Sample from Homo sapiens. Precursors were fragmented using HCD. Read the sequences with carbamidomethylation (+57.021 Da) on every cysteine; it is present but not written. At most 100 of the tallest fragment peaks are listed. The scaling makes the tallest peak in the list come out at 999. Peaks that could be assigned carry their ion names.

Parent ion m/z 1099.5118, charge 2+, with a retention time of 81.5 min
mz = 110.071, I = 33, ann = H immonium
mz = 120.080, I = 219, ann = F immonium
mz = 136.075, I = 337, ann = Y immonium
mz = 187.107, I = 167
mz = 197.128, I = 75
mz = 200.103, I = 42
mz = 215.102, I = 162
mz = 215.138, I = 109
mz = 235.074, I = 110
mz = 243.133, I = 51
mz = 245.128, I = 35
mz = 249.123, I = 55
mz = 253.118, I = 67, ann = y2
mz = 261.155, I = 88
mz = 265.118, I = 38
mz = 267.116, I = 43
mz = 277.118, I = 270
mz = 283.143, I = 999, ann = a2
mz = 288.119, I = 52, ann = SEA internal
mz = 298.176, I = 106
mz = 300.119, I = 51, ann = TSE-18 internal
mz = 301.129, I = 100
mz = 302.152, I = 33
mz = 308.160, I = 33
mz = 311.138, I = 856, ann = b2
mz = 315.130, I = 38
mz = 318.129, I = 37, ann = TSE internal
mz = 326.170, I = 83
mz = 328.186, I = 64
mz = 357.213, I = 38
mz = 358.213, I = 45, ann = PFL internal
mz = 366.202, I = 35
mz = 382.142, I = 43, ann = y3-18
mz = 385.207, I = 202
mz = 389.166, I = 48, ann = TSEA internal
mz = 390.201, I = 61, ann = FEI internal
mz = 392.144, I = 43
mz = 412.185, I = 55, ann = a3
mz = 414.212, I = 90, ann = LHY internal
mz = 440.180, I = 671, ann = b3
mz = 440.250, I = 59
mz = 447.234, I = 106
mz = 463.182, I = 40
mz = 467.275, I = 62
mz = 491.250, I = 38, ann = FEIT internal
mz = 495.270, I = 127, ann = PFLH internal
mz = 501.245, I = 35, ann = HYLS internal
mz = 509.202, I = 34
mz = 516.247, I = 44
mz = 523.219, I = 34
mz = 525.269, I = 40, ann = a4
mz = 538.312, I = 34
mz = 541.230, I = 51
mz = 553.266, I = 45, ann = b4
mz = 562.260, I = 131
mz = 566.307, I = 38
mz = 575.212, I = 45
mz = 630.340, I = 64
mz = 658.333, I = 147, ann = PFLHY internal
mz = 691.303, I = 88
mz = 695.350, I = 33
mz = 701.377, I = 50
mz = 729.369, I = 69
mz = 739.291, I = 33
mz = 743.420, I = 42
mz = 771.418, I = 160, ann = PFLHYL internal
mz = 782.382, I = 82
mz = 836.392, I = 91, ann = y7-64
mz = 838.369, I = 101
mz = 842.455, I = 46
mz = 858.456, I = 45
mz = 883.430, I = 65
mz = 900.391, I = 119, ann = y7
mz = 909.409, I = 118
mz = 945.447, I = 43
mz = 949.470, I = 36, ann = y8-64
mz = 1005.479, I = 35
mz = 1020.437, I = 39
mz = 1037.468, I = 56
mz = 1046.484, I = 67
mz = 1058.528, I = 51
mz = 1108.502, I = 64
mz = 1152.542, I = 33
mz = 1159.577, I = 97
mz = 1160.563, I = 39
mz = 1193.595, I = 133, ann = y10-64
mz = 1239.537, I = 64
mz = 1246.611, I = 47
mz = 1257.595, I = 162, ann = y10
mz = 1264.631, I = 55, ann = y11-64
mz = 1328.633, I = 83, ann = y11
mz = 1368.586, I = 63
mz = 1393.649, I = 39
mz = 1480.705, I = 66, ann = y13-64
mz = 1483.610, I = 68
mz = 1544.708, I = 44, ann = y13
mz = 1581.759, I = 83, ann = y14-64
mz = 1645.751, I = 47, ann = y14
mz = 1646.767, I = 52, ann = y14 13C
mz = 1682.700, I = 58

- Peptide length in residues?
  18 residues long.

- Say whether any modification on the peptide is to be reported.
  Yes. Present: oxidation on M16.

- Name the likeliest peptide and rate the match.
  YFEITSEAPFLHYLSM(+15.99)FS (confident)

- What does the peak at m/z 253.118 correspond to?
  It is y2 at m/z 253.118: the last 2 residues (FS), charge 1+.

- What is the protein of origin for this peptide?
  Coronin-1A (CORO1A, P31146), residues 294 to 311.